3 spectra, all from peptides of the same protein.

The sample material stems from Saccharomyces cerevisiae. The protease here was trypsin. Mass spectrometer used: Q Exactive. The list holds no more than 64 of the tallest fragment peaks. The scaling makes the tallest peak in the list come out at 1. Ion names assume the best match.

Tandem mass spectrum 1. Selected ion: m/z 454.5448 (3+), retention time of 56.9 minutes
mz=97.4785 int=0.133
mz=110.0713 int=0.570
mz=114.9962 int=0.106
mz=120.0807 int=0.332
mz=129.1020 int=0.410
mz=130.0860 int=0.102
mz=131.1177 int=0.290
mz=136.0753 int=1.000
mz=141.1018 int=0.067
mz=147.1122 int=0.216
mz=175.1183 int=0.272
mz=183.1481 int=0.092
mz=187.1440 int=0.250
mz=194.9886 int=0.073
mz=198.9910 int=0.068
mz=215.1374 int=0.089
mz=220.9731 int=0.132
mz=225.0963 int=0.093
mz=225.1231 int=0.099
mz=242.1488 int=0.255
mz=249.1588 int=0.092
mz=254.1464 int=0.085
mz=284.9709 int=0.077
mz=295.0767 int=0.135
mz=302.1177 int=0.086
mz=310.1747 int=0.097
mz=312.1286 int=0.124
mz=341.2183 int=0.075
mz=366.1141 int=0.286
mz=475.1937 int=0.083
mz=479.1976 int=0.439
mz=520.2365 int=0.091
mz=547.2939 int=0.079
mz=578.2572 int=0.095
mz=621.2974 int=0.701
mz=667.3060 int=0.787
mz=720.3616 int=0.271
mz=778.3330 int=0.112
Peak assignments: y1 (147.1122) | y2 (310.1747) | y5 (621.2974) | y6 (720.3616) | b2 (295.0767) | b3 (366.1141) | b4 (479.1976) | y1-H2O (129.1020) | y1-NH3 (130.0860) | b3-CH4SO (302.1177) | internal-SH (225.0963) | internal-SSH (312.1286) | internal-SSHY (475.1937) | Imm-H (110.0713) | Imm-Y (136.0753)
Candidates:
#1 M(+15.99)M(+15.99)ALYVSSHYK [secure, 99%]

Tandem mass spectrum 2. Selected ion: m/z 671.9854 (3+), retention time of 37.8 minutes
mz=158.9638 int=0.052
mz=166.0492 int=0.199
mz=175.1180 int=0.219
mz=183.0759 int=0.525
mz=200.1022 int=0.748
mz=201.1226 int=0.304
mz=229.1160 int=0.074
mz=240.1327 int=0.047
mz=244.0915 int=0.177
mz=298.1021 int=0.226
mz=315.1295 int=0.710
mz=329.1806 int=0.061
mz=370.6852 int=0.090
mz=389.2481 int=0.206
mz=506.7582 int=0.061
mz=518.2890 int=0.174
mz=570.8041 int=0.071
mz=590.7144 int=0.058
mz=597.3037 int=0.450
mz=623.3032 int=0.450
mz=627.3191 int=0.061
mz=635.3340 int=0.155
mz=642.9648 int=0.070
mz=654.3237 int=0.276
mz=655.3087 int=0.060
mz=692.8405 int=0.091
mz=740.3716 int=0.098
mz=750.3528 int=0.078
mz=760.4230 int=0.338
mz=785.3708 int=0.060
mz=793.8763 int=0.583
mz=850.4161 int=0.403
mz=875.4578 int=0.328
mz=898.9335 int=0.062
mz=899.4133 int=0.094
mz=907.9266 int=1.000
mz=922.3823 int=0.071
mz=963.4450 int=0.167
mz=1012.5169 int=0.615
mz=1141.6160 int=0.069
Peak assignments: y1 (175.1180) | y3 (389.2481) | y4 (518.2890) | y6 (760.4230) | y7 (875.4578) | y8 (1012.5169) | y8++ (506.7582) | y9++ (570.8041) | y10++ (635.3340) | y11++ (692.8405) | y12++ (750.3528) | y13++ (793.8763) | y14++ (850.4161) | y15++ (907.9266) | b2 (200.1022) | b3 (315.1295) | y13-NH3++ (785.3708) | y15-H2O++ (898.9335) | y15-NH3++ (899.4133) | y16-NH3++ (963.4450) | b2-NH3 (183.0759) | b3-NH3 (298.1021) | internal-LS (201.1226) | internal-DL (229.1160) | internal-QD (244.0915)
Candidates:
#1 AQDLSDDEKHDNKELTR [secure, 99%]

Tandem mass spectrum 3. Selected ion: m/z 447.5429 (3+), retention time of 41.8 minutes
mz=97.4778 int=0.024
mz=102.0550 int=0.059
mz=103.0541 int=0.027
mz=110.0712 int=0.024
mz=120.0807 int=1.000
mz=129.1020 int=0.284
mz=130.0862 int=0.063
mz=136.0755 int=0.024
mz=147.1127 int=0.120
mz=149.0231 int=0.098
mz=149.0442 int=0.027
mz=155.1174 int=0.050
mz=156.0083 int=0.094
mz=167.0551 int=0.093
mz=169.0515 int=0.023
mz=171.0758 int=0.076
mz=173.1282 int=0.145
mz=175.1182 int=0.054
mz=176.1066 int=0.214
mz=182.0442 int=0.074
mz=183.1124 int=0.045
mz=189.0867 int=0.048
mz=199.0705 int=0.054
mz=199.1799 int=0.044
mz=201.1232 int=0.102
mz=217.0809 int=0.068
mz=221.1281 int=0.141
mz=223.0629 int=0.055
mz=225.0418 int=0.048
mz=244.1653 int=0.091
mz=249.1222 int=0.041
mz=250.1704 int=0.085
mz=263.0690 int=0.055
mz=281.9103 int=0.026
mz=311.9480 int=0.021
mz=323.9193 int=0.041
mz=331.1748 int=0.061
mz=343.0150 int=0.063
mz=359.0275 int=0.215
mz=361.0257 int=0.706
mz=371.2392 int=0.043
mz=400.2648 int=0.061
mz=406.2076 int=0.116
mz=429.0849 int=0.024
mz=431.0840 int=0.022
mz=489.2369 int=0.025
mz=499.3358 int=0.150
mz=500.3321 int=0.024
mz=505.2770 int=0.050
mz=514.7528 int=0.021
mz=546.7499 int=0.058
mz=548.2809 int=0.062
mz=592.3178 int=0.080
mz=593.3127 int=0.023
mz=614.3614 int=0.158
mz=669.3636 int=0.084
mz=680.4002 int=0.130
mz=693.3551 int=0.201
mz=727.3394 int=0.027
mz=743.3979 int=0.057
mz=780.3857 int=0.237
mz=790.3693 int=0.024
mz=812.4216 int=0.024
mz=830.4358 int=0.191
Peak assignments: y1 (147.1127) | y2 (244.1653) | y3 (400.2648) | y4 (499.3358) | y4++ (250.1704) | y5 (614.3614) | y6 (743.3979) | y7 (830.4358) | y8++ (489.2369) | y9++ (546.7499) | b2 (249.1222) | y1-H2O (129.1020) | y1-NH3 (130.0862) | y7-H2O (812.4216) | y9-CH4SO++ (514.7528) | a2 (221.1281) | Imm-E (102.0550) | Imm-F (120.0807)
Candidates:
#1 FTDM(+15.99)SEDVRPK [secure, 99%]

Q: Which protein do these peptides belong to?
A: RNA cytidine acetyltransferase (KRE33, P53914).

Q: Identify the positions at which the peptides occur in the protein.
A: MMALYVSSHYK (537-547), FTDMSEDVRPK (665-675), AQDLSDDEKHDNKELTR (811-827).

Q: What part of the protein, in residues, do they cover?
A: covered=39; length=1056 residues; coverage=4%